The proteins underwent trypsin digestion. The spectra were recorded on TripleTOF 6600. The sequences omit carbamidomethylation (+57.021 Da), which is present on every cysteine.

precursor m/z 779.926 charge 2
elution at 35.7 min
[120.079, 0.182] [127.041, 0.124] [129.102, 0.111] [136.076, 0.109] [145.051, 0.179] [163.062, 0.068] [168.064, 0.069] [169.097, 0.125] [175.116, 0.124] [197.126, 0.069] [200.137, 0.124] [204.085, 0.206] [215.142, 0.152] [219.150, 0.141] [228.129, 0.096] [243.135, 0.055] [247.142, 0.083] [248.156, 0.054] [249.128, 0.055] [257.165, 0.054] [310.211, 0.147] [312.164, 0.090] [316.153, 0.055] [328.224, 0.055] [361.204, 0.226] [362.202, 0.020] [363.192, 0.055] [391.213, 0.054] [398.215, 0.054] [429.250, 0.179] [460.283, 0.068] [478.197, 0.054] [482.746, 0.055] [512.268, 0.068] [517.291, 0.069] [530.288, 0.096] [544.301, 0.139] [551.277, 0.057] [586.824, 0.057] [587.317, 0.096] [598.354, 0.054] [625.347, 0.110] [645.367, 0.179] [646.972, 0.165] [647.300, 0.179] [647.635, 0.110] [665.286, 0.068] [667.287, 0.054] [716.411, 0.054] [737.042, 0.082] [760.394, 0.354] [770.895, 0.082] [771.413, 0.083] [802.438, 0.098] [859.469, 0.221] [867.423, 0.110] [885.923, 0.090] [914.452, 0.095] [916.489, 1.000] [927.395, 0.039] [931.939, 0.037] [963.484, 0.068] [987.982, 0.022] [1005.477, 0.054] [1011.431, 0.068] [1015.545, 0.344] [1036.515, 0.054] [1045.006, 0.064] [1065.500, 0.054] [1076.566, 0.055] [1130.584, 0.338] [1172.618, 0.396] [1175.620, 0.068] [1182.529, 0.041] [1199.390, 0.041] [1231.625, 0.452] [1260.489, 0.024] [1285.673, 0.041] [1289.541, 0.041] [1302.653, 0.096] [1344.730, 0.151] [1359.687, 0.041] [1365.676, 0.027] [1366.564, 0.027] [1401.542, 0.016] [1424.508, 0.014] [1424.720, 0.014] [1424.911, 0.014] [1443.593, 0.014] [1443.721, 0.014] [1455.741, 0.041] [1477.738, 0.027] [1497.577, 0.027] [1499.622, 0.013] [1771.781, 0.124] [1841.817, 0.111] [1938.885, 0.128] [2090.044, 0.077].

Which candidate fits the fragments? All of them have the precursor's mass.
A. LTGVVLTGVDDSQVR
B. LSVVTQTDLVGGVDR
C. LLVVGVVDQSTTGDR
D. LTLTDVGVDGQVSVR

Answer: D
Matched b and y ions per candidate: 4 for A, 1 for B, 1 for C and 14 for D.

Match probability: 99%
Ion assignments: y9 916.489 | y12 1231.625 | y7 760.394 | y10 1015.545 | y11 1130.584 | y8 859.469 | y6 645.367 | b2 215.142 | y13 1344.730 | b3-18 310.211 | b5 544.301 | y1 175.116 | b6-18 625.347 | p-17^2 771.413 | b2-18 197.126 | y4 460.283 | b3 328.224 | internal-TDV 316.153 | y2-17 257.165 | b13 1285.673